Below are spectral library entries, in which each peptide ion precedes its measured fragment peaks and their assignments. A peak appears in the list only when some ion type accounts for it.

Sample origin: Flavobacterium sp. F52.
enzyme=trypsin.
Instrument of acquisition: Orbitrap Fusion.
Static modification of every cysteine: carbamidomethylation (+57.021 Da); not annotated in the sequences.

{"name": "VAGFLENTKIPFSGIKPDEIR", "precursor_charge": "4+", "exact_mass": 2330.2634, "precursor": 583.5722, "mz": [288.204,417.246,455.262,457.275,532.274,572.318,581.314,615.333,621.334,629.323,629.839,630.338,653.025,653.362,686.385,702.049,721.056,721.389,744.740,750.428,750.933,757.421,800.964,857.975,858.475,913.988,922.500,923.001,927.526,1014.561,1258.676], "intensity": [12,6,7,11,6,6,10,8,6,100,66,81,16,33,19,8,19,42,23,13,13,30,7,8,14,7,12,19,14,17,14], "ion": ["y2","y3","y8-H2O++","int NTKI","y4","y15+++","y10++","y16+++","y11-NH3++","y5","y11++","y11++ isotope","y17+++","y17+++ isotope","y12++","y18+++","y19+++","y19+++ isotope","y20+++","y13++","y13++ isotope","y6","y14++","y15++","y15++ isotope","y16-NH3++","y16++","y16++ isotope","y8","y9","y11"]}
Confidence: 99%

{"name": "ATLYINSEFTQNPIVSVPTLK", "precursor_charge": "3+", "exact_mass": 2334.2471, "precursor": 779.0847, "mz": [268.168,286.175,449.240,458.299,477.306,534.328,557.367,562.328,644.395,676.360,743.463,745.380,856.546,875.424,892.436,935.500,953.599,1017.036,1039.507,1067.643], "intensity": [25,9,26,62,69,17,14,18,89,10,100,11,20,9,9,12,96,11,10,15], "ion": ["b3-H2O","b3","b4","y4","y9++","y10++","y5","b5","y6","b6","y7","b7-H2O","y8","b8-NH3","b8","y17-NH3++","y9","y18-NH3++","b9","y10"]}
Confidence: 99%

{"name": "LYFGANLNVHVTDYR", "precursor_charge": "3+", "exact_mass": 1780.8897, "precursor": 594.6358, "mz": [277.156,338.180,356.193,550.273,554.249,615.811,651.331,653.324,671.332,679.839,744.860,753.375,790.383,834.904,835.409,1003.494], "intensity": [12,69,10,11,12,15,20,37,11,93,18,100,52,11,18,17], "ion": ["b2","y2","int GANL","y9-NH3++","y4","y10++","y11++","y5","y12-NH3++","y12++","y13-NH3++","y13++","y6","y14++","y14++ isotope","y8"]}
Confidence: 99%

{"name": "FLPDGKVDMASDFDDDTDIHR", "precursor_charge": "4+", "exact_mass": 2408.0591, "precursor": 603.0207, "mz": [233.166,425.257,537.985,538.232,538.484,540.280,558.236,567.249,624.752,641.337,703.790,716.972,739.329,871.386,876.366,986.416,987.415], "intensity": [43,44,46,98,55,100,49,69,35,79,41,100,34,43,44,70,76], "ion": ["a2","y3","y19++++","y19++++ isotope","y19++++ 2nd isotope","y4","y9-H2O++","y9++","y10++","y5","y12++","y19+++","y6-NH3","y7","y15++","y8","y8 isotope"]}
Confidence: 99%